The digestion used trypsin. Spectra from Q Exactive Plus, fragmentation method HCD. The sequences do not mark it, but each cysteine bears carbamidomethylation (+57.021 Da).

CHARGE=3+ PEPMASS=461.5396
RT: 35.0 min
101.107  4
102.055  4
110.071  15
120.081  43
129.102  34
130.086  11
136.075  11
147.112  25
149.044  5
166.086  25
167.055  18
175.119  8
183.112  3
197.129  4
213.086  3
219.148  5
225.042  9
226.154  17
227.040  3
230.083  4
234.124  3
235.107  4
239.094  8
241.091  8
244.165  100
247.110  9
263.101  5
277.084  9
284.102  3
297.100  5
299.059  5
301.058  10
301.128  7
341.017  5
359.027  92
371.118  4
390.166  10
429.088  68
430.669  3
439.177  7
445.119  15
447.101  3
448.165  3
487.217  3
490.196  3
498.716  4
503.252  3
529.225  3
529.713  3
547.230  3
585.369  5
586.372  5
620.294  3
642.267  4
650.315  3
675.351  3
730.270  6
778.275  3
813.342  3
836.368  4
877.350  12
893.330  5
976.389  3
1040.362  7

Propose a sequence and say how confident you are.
{"VM[Oxidation]YHSENFDPK": "99%"}

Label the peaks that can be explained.
y(2) at 244.165, F immonium at 120.081, y(1)-H2O at 129.102, y(1) at 147.112, y(2)-H2O at 226.154, H immonium at 110.071, b(7) at 877.350, Y immonium at 136.075, y(1)-NH3 at 130.086, b(2) at 247.110, b(7)^2 at 439.177, y(10)^2 at 642.267, y(7) at 836.368, K immonium at 101.107, E immonium at 102.055, int(M[Oxidation]YH) at 448.165, y(5) at 620.294, b(7)-NH3^2 at 430.669, b(2)-CH4SO at 183.112, b(4) at 547.230, b(4)-H2O at 529.225, y(8)^2 at 487.217, b(7)-CH4SO at 813.342

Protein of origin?
Exocyst complex component SEC5 (Mp_4g01630, A0AAF6B586), residues 222 to 232; number of other genes with the same peptide: 1.

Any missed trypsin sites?
Count: 0.